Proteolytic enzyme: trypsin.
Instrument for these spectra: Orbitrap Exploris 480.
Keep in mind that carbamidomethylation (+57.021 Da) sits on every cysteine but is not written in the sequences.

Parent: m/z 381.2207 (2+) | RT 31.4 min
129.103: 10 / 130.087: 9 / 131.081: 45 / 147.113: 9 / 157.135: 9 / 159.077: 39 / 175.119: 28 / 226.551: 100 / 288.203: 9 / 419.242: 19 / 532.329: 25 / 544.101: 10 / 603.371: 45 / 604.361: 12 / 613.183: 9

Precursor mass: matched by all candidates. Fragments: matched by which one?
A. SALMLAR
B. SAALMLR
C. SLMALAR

B - SAALMLR.

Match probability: 99%
Assignments:
131.081	a_2
159.077	b_2
175.119	y_1
288.203	y_2
419.242	y_3
532.329	y_4
603.371	y_5